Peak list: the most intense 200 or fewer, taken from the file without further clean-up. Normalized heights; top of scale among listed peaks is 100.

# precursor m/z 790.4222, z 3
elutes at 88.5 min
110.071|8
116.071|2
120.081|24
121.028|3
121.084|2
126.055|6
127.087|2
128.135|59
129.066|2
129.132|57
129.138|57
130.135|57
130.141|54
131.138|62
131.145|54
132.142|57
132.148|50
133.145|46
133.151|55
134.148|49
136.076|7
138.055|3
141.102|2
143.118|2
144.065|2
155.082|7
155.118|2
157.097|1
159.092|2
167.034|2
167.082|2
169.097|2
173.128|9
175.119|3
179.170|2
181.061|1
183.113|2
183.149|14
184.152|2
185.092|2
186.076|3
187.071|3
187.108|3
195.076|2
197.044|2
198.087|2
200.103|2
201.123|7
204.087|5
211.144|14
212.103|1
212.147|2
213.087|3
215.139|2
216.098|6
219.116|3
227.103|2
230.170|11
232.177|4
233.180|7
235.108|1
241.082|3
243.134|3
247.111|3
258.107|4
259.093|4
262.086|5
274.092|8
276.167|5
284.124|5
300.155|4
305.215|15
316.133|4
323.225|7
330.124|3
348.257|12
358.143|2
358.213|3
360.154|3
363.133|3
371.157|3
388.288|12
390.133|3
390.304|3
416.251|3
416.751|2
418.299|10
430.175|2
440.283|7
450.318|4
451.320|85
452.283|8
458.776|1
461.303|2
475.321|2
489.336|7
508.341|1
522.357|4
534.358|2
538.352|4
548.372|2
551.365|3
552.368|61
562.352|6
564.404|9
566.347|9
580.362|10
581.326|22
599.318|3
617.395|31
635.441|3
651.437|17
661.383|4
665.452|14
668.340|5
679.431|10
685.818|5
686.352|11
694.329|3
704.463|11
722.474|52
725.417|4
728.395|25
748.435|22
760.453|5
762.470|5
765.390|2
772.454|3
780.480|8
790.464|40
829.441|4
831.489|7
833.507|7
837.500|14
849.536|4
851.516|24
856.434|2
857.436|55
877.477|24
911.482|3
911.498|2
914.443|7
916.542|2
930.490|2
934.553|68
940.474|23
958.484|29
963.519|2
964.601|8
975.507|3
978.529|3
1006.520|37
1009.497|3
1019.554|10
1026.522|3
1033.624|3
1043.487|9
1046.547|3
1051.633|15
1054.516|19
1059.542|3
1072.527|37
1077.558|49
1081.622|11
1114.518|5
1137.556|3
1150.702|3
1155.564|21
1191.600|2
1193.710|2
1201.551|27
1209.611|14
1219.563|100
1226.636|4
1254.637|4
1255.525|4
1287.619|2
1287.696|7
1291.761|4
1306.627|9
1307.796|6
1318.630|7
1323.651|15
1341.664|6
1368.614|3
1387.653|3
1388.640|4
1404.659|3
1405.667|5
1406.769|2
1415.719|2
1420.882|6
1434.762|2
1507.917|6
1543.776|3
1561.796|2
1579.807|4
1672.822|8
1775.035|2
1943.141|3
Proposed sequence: [TMTpro]-FEFETNM[Oxidation]VSLEGLTK[TMTpro], secure
PTMs: a TMTpro tag on the N-terminus, oxidation on M7 and a TMTpro tag on K15 | Elemental formula: C94[13C]14H171N19[15N]4O33S | Calculated mass: 2368.2481 Da | Precursor error: -1.4 ppm | Cleavages seen: 14 of 14 | Source protein: Triple functional domain protein (Trio, F1M0Z1) | Residues the ladder does not order: none
What each peak is:
m/z 451.32: y1 +K[TMTpro]
m/z 552.37: y2 +T
m/z 665.45: y3 +L
m/z 722.47: y4 +G
m/z 851.52: y5 +E
m/z 964.60: y6 +L
m/z 1051.63: y7 +S
m/z 1150.70: y8 +V
m/z 452.28: b1 +[TMTpro]-F
m/z 581.33: b2 +E
m/z 728.40: b3 +F
m/z 857.44: b4 +E
m/z 958.48: b5 +T
m/z 1072.53: b6 +N
m/z 1219.56: b7 +M[Oxidation]
m/z 1318.63: b8 +V
m/z 1405.67: b9 +S
m/z 534.36: y2-18
m/z 704.46: y4-18
m/z 833.51: y5-18
m/z 1033.62: y7-18
m/z 940.47: b5-18
m/z 1054.52: b6-18
m/z 1155.56: b7-64
m/z 1201.55: b7-18
m/z 1254.64: b8-64
m/z 1341.66: b9-64
m/z 1387.65: b9-18
m/z 1388.64: b9-17
m/z 829.44: a4
m/z 930.49: a5
m/z 169.10: internal-VS-18
m/z 173.13: internal-SL-28
m/z 183.11: internal-SL-18
m/z 187.07: internal-EG
m/z 187.11: internal-VS
m/z 198.09: internal-TN-18
m/z 201.12: internal-SL
m/z 215.14: internal-LT
m/z 216.10: internal-TN
m/z 219.12: internal-M[Oxidation]V-28
m/z 243.13: internal-LE
m/z 247.11: internal-M[Oxidation]V
m/z 262.09: internal-NM[Oxidation]
m/z 300.16: internal-LEG
m/z 363.13: internal-TNM[Oxidation]
m/z 120.08: imm F
m/z 305.22: intact tag
m/z 128.14: reporter
m/z 129.13: reporter
m/z 129.14: reporter
m/z 130.14: reporter
m/z 130.14: reporter
m/z 131.14: reporter
m/z 131.15: reporter
m/z 132.14: reporter
m/z 132.15: reporter
m/z 133.15: reporter
m/z 133.15: reporter
m/z 134.15: reporter
m/z 121.08: imm F isotope

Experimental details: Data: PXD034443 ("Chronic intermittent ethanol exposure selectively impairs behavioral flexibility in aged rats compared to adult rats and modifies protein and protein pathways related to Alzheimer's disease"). Sample from Rattus norvegicus. Recorded for this sample: material: hippocampus; time: aged (70 weeks old at start); tmt mix: ethanol gavage and water gavage rats; fraction: 3. Proteolysis: trypsin. The mass spectrometer used for acquisition was Q Exactive HF.